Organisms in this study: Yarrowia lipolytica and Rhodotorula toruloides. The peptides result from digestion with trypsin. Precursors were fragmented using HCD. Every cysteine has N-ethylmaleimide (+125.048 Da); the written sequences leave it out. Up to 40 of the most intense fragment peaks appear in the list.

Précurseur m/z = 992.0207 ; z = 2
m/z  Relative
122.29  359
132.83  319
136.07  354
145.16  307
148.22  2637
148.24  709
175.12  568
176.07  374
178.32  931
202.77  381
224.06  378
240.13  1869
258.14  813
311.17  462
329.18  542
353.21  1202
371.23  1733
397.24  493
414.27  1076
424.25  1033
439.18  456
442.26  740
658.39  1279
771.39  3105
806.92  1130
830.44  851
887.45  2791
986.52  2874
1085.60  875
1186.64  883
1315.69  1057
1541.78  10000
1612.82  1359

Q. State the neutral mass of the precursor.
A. Take the m/z, subtract 1.00728, multiply what remains by 2, and you get 1982.027 Da.

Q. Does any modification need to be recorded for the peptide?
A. No, there is none to report.

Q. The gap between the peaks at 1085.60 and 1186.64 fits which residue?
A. The gap comes to 101.04. The residue that fits is threonine (T), residue mass 101.05.

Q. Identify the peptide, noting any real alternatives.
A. ASVLAPEETVVGGDSPISVR (99%)

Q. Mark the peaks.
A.
y1: 175.12
y6: 658.39
y8: 830.44
y9: 887.45
y10: 986.52
y11: 1085.60
y12: 1186.64
y13: 1315.69
y15: 1541.78
y15²⁺: 771.39
y16: 1612.82
y16²⁺: 806.92
b3: 258.14
b4: 371.23
b5: 442.26
b3-H2O: 240.13
b4-H2O: 353.21
b5-H2O: 424.25
a5: 414.27
internal-PISV: 397.24

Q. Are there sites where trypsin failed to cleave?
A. No.